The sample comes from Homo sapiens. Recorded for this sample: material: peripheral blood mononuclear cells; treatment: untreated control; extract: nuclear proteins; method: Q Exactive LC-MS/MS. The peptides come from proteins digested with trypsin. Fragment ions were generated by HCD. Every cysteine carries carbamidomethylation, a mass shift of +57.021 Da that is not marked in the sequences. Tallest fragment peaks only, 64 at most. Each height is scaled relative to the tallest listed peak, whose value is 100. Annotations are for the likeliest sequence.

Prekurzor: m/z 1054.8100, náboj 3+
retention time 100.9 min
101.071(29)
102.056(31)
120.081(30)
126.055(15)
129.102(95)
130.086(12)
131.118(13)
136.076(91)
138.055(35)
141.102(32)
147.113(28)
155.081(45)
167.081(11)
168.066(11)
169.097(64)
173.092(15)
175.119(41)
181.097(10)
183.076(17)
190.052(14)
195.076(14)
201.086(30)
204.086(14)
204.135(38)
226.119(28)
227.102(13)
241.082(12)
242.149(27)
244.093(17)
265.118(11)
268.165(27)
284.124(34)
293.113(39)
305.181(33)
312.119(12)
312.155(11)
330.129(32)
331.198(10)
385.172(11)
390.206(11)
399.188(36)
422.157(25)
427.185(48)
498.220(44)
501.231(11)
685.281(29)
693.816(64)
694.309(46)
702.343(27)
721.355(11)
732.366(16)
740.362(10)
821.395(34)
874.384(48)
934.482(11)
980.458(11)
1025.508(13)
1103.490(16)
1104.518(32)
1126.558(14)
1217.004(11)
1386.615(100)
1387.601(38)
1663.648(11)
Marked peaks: immonium Q = 101.071; a1 = 102.056; immonium F = 120.081; y1-H2O = 129.102; y1-NH3 = 130.086; immonium Y = 136.076; y1 = 147.113; a2 = 173.092; b2-H2O = 183.076; b2 = 201.086; y2 = 204.135; internal PAV = 268.165; internal PGE = 284.124; y3 = 305.181; b3-H2O = 312.119; b3 = 330.129; internal PGET = 385.172; internal EYE = 422.157; internal KEDQ = 501.231; y13++ = 693.816; y6 = 702.343; y8 = 874.384; y10 = 1103.490; y21-NH3++ = 1104.518; y13 = 1386.615
Match: EAEYEESVAKEDQPAVPGETQGDSYFTGK picked at isotope +1 [probable]
Chemical formula: C136H201N33O54 | Monoisotopic mass: 3160.3997 Da | Share of listed intensity explained: 50% | Backbone bonds with an ion: 9 of 28 | Taxon: Homo sapiens | Measured neutral mass: 3161.408 Da (M+1 peak)